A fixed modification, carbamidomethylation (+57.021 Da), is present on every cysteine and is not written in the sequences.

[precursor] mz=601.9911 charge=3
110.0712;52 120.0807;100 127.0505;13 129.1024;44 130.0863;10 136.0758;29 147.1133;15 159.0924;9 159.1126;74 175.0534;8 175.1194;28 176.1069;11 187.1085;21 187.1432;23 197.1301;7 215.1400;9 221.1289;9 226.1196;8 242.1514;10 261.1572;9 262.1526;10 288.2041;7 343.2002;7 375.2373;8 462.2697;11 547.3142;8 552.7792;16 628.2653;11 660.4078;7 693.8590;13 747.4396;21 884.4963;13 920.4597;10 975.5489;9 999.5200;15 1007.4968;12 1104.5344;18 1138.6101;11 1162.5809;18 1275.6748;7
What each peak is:
175.1194	y1+
547.3142	y5+
660.4078	y6+
747.4396	y7+
884.4963	y8+
999.5200	y9+
1162.5809	y10+
1275.6748	y11+
187.1085	b2+
920.4597	b8+
693.8590	y12-NH3++
159.1126	a2+
187.1432	int(TL-CO)
197.1301	int(TL-H2O)
215.1400	int(TL)
242.1514	int(LQ)
343.2002	int(TLQ)
110.0712	imm. H
136.0758	imm. Y
ID: SVTLQIYN[Deamidated]HSLTLSAR
Confidence in the match: near certain
Also possible: none in contention
PTMs: deamidation on N8; Theoretical neutral mass: 1802.9527 Da; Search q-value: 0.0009; Organism: Homo sapiens; Precursor neutral mass: 1802.951 Da; Residues whose order the peaks leave open: S1-V2, T3-Q5, T12-A15

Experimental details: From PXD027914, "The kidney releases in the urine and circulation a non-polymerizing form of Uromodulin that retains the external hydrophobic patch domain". Taxonomy: Homo sapiens. The sample: material: urine; method: Orbitrap Exploris 480, FAIMS 3 compensation voltages, 180 min gradient. Cleavage enzyme: trypsin. These are HCD spectra.